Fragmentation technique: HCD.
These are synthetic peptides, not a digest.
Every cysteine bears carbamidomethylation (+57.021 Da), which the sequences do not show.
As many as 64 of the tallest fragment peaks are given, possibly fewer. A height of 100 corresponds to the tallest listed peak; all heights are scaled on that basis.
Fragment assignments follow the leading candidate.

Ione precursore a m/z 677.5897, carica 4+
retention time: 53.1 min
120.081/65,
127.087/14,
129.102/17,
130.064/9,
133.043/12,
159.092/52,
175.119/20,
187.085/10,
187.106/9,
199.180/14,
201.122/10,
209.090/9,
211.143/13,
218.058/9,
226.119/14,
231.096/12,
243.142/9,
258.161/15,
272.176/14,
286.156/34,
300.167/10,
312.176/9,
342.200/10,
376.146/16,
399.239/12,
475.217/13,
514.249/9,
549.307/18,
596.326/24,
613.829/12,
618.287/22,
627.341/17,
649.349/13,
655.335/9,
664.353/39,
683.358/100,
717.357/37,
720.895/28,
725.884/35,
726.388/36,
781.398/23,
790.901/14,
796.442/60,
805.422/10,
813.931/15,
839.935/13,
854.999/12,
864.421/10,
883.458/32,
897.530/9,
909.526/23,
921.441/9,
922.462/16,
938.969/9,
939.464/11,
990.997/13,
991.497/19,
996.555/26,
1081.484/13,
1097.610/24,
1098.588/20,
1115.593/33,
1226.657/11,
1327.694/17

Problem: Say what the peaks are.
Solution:
175.119: y1 +R
312.176: y2 +H
596.326: y5 +GNL
683.358: y6 +S
796.442: y7 +I
909.526: y8 +L
996.555: y9 +S
1097.610: y10 +T
549.307: y10²⁺
1226.657: y11 +E
613.829: y11²⁺
1327.694: y12 +T
664.353: y12²⁺
720.895: y13²⁺ +L
813.931: y14²⁺ +W
922.462: y16²⁺ +GC
243.142: b2 +NK
618.287: b5 +PYD
717.357: b6 +V
864.421: b7 +F
921.441: b8 +G
1081.484: b9 +C
805.422: y14-NH3²⁺
226.119: b2-NH3
201.122: SL internal
218.058: GC internal
231.096: TE internal
475.217: PYDV internal
120.081: immonium F
133.043: immonium C(cam)
159.092: immonium W

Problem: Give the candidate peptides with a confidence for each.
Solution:
- NKPYDVFGCWLTETSLISGNLHR (confidence 99%)

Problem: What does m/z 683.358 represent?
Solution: The ion y6 gives the peak at m/z 683.358; it corresponds to the last 6 residues (SGNLHR), charge 1+.

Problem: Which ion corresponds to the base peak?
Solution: The signal at m/z 683.358 is annotated y6: the last 6 residues (SGNLHR), charge 1+.

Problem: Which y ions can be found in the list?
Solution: y1, y2, y5, y6, y7, y8, y9, y10, y11, y12, y13, y14 and y16.

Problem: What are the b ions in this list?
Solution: b2, b5, b6, b7, b8 and b9.